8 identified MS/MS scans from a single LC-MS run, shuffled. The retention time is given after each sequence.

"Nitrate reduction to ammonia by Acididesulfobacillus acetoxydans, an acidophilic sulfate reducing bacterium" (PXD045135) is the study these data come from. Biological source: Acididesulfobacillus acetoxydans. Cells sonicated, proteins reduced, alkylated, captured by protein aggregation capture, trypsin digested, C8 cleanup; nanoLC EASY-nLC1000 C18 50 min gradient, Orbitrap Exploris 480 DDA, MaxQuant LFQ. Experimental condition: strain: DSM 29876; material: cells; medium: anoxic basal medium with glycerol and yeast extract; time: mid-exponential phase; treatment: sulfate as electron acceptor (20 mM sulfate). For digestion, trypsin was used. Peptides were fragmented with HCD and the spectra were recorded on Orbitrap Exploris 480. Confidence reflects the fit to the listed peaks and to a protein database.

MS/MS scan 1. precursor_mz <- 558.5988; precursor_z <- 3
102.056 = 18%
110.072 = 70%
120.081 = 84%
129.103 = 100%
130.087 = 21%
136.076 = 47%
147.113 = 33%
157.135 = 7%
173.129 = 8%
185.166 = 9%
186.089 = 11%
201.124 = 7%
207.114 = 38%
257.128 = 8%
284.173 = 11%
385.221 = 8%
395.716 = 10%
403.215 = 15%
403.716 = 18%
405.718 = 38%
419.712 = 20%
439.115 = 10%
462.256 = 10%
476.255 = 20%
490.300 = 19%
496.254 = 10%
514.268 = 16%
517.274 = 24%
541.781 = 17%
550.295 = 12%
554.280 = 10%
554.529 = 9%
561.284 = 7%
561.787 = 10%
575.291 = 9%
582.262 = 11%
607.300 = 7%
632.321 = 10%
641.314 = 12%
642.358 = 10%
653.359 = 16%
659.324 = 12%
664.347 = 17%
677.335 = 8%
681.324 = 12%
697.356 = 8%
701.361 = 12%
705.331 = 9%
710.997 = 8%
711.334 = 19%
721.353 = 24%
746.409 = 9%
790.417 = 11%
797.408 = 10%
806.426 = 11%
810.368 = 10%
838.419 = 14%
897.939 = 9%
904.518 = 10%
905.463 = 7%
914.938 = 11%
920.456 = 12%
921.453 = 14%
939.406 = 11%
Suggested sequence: TDVHEVEEAFGQGQK
Confidence: 99%
Annotation: y1 at 147.113; y5 at 517.274; y6 at 664.347; b5 at 582.262; b6 at 681.324; b7 at 810.368; b8 at 939.406; y1-H2O at 129.103; y1-NH3 at 130.087; immonium E at 102.056; immonium H at 110.072; immonium F at 120.081
Recorded at 22.6 min

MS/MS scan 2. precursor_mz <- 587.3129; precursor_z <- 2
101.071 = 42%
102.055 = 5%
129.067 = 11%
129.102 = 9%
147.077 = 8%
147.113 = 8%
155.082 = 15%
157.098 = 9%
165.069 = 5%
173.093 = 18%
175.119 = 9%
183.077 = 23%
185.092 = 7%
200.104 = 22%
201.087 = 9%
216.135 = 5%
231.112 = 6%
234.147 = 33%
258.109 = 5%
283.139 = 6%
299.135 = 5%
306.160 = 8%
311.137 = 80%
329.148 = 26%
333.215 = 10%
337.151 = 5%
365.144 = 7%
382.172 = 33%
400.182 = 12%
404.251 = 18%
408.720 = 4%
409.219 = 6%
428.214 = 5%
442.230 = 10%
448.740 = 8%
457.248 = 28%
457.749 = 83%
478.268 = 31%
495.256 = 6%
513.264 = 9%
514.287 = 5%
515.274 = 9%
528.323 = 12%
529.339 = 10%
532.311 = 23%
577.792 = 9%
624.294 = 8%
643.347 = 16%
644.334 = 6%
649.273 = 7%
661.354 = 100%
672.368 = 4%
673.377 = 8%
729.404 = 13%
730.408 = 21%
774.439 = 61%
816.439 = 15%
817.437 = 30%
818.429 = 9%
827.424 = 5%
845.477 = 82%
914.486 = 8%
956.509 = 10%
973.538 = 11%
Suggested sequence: EAQAIEQAVSK
Confidence: 99%
Annotation: y1 at 147.113; y2 at 234.147; y3 at 333.215; y4 at 404.251; y5 at 532.311; y6 at 661.354; y7 at 774.439; y8 at 845.477; y9 at 973.538; b2 at 201.087; b3 at 329.148; b4 at 400.182; b5 at 513.264; y1-H2O at 129.102; y2-H2O at 216.135; y6-H2O at 643.347; y6-NH3 at 644.334; y9-NH3 at 956.509; y9-H2O(2+) at 478.268; b2-H2O at 183.077; b3-H2O at 311.137; b4-H2O at 382.172; b5-H2O at 495.256; b6-H2O at 624.294; a1 at 102.055; a2 at 173.093; internal AQ at 200.104; internal EQ at 258.109; internal EQAV at 428.214; internal QAIE at 442.230; immonium Q at 101.071
Recorded at 12.1 min

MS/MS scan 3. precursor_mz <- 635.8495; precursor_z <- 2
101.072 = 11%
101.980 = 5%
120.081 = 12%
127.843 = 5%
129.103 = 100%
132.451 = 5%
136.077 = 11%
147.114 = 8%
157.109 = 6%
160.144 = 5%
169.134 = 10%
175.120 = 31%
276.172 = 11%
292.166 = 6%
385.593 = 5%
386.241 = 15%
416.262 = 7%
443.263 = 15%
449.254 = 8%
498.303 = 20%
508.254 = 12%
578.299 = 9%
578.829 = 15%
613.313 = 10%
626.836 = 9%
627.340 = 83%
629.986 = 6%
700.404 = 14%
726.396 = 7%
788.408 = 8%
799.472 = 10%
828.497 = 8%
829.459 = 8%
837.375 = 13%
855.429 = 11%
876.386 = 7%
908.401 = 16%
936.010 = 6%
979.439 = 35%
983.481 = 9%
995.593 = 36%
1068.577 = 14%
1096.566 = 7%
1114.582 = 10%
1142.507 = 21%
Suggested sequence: RANAAEIEQLR
Confidence: 99%
Annotation: y1 at 175.120; y3 at 416.262; y10 at 1114.582; b6 at 613.313; b7 at 726.396; b8 at 855.429; b9 at 983.481; b10 at 1096.566; y1-H2O at 157.109; a10 at 1068.577; prec-H2O(2+) at 626.836; prec-NH3(2+) at 627.340; immonium Q at 101.072
Recorded at 13.5 min

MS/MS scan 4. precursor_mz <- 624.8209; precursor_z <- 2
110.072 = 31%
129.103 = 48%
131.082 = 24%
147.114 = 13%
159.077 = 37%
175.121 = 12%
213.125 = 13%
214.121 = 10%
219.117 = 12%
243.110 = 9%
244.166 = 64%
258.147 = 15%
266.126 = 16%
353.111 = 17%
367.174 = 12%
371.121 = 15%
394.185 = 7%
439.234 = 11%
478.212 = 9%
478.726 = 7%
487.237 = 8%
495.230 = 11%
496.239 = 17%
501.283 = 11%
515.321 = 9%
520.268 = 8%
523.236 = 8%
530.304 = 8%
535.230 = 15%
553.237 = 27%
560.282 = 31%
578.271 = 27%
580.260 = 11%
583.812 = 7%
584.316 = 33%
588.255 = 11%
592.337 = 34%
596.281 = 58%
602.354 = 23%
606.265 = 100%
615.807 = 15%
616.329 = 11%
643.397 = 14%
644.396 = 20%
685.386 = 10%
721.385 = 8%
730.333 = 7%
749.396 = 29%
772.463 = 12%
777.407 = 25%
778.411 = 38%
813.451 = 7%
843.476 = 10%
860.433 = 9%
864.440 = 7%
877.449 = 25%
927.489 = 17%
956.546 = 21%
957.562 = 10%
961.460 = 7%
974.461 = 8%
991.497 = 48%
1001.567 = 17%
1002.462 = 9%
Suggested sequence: SAVNQM[Oxidation]SGTLPK
Confidence: 99%
Annotation: y1 at 147.114; y2 at 244.166; y5 at 515.321; y6 at 602.354; y7 at 749.396; y8 at 877.449; y8(2+) at 439.234; y9 at 991.497; y9(2+) at 496.239; b2 at 159.077; b3 at 258.147; y1-H2O at 129.103; y8-CH4SO at 813.451; y8-NH3 at 860.433; y9-CH4SO at 927.489; y9-NH3 at 974.461; y9-H2O(2+) at 487.237; a2 at 131.082; prec-H2O(2+) at 615.807
Recorded at 8.9 min

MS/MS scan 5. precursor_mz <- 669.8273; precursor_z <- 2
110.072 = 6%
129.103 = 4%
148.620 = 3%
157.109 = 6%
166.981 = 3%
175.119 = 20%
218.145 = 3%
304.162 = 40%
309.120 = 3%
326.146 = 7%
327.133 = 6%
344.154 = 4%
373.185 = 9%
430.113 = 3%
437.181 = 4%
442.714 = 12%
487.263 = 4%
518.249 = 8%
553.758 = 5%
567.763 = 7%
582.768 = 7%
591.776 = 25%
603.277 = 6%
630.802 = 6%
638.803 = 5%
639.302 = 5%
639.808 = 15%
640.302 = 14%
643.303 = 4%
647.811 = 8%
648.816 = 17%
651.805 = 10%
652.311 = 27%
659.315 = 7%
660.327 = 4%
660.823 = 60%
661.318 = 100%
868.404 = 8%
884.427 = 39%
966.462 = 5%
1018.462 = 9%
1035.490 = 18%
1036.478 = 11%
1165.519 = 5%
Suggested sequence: RTDYERVDER
Confidence: 99%
Annotation: y1 at 175.119; y2 at 304.162; y4 at 518.249; y7 at 966.462; y9(2+) at 591.776; b3 at 373.185; b8 at 1035.490; b9(2+) at 582.768; y1-H2O at 157.109; y9-NH3 at 1165.519; b8-NH3 at 1018.462; prec-H2O(2+) at 660.823; prec-NH3(2+) at 661.318
Recorded at 7.3 min

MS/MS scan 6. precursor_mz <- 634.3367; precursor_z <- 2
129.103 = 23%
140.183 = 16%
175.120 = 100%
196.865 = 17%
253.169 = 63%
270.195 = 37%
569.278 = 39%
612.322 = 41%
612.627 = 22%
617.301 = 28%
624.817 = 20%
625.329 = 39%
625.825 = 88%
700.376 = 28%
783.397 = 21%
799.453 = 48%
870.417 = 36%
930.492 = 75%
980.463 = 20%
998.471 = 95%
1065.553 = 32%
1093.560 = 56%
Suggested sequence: IRQSNTVMYR
Confidence: 99%
Annotation: y1 at 175.120; y6 at 783.397; y7 at 870.417; y8 at 998.471; b2 at 270.195; b6 at 700.376; b7 at 799.453; b8 at 930.492; b9 at 1093.560; y8-H2O at 980.463; y9-NH3(2+) at 569.278; b2-NH3 at 253.169; a9 at 1065.553; prec-H2O(2+) at 625.329; prec-NH3(2+) at 625.825
Recorded at 8.9 min

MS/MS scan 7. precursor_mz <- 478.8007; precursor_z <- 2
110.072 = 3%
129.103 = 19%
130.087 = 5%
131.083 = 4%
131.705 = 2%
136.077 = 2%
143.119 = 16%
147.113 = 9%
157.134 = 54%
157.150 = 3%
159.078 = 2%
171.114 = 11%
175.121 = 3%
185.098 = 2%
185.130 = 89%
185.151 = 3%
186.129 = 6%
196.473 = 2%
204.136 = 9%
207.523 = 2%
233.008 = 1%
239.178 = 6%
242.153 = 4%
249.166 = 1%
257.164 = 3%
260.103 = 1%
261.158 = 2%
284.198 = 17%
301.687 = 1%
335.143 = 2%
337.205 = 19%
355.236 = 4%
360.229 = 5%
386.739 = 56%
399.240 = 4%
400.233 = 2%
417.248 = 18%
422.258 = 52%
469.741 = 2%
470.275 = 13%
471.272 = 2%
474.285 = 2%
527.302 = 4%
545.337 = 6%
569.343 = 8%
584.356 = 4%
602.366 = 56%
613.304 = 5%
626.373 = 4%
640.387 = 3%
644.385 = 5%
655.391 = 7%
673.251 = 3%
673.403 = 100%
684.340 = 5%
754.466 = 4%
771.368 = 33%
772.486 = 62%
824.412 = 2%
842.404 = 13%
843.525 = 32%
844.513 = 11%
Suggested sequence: IAVAGKGGVGK
Confidence: 99%
Annotation: y1 at 147.113; y2 at 204.136; y4 at 360.229; y5 at 417.248; y7 at 602.366; y7(2+) at 301.687; y8 at 673.403; y8(2+) at 337.205; y9(2+) at 386.739; y10(2+) at 422.258; b2 at 185.130; b3 at 284.198; b4 at 355.236; y1-H2O at 129.103; y1-NH3 at 130.087; a2 at 157.134; internal AV-CO at 143.119; internal AV at 171.114; internal AVA at 242.153; internal AGK at 257.164
Recorded at 5.7 min

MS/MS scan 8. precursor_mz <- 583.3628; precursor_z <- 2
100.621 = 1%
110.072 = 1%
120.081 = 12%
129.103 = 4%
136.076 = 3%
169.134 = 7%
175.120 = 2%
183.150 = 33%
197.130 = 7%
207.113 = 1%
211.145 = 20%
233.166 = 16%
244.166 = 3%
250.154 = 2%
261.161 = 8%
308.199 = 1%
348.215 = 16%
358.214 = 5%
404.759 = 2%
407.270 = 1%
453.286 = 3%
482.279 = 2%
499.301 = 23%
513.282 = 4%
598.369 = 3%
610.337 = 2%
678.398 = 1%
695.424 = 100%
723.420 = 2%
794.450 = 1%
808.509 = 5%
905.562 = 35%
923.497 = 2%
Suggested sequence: FLPLPVPQVR
Confidence: 99%
Annotation: y1 at 175.120; y4 at 499.301; y5 at 598.369; y6 at 695.424; y6(2+) at 348.215; y7 at 808.509; y7(2+) at 404.759; y8 at 905.562; y8(2+) at 453.286; b2 at 261.161; b3 at 358.214; y4-NH3 at 482.279; y6-NH3 at 678.398; a2 at 233.166; internal PV-CO at 169.134; internal LP-CO at 183.150; internal PV at 197.130; internal LP at 211.145; internal PLP at 308.199; internal PLPV at 407.270; immonium F at 120.081
Apparently also in the isolation window: RLQDPLAELVKIEPK [z=3] - y2 at 244.166; b4 at 513.282; b5 at 610.337; b6 at 723.420; b8 at 923.497
Recorded at 31.8 min